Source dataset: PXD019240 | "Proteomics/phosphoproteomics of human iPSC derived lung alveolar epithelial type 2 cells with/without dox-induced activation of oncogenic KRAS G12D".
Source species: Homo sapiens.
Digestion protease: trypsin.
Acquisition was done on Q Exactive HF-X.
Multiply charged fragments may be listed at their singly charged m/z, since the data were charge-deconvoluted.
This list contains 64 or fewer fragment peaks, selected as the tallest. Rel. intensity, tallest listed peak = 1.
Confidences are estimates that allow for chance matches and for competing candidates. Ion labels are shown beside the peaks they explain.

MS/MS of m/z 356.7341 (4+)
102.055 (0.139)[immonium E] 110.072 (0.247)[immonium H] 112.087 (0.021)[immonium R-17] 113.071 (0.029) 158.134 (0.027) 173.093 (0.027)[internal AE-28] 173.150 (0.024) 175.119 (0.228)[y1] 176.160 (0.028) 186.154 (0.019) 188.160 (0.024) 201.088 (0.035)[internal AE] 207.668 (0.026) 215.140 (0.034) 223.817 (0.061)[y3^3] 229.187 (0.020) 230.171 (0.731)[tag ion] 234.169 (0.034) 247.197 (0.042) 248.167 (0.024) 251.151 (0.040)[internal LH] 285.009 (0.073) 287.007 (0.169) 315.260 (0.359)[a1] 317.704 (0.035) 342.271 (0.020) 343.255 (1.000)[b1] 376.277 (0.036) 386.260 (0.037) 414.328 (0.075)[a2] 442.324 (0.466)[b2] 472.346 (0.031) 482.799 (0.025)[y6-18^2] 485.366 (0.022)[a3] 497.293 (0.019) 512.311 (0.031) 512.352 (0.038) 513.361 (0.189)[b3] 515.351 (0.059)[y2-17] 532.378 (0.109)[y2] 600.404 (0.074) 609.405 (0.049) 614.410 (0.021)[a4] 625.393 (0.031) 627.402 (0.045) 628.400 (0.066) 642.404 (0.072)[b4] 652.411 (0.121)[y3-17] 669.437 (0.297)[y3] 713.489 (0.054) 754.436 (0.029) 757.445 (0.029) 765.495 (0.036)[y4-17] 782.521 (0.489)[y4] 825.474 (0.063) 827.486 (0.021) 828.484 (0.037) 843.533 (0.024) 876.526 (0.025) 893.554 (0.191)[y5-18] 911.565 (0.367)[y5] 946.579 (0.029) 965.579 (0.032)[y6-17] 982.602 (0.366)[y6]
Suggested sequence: [+229.1629]-LVAELHK[+229.1629]R
Estimated confidence: confident
Close rivals: none close
PTMs: a TMT 6/10/11-plex tag on the N-terminus and a TMT 6/10/11-plex tag on K7; Formula: C59[13C]8H116N16[15N]2O15; Calculated mass: 1422.9077 Da; Mass error: -0.3 ppm; Share of listed intensity explained: 81%; Bonds covered: 7 of 7; Protein: Dimethyladenosine transferase (DIMT1, Q9UNQ2); Taxon: Homo sapiens; Measured neutral mass: 1422.907 Da